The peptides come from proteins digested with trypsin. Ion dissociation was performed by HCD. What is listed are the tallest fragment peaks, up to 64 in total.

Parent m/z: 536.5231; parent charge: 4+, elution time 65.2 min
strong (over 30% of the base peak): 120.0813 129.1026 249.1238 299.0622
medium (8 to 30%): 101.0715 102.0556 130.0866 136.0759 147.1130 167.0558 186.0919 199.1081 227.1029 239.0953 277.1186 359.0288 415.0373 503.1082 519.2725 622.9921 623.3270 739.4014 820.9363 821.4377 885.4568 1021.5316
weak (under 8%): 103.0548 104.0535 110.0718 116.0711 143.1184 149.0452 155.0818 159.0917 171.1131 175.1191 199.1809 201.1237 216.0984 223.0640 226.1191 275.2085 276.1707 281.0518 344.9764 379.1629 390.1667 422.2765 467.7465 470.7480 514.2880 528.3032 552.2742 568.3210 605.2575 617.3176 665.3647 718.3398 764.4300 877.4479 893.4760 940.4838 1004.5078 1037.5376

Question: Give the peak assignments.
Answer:
m/z 120.0813: imm. F
m/z 129.1026: y1-H2O
m/z 249.1238: a2
m/z 623.3270: y15+++ 13C
m/z 136.0759: imm. Y
m/z 277.1186: b2
m/z 147.1130: y1
m/z 821.4377: y13++ 13C
m/z 622.9921: y15+++
m/z 820.9363: y13++
m/z 102.0556: imm. E
m/z 130.0866: y1-NH3
m/z 885.4568: y14++
m/z 1021.5316: y8
m/z 101.0715: imm. Q
m/z 739.4014: y12++
m/z 665.3647: y5
m/z 605.2575: internal PEYSQ
m/z 893.4760: y7
m/z 764.4300: y6
m/z 390.1667: internal PEY
m/z 718.3398: internal PEYSQI
m/z 275.2085: y2
m/z 1004.5078: y8-NH3
m/z 422.2765: y3
m/z 379.1629: internal YSQ

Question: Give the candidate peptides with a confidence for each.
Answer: FEPEYSQIKQEVENFKK
Probability correct: 0.99
Also possible: nothing close

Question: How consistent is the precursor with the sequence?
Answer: m/z calculated: 536.5231. Resulting error: 0.0 ppm.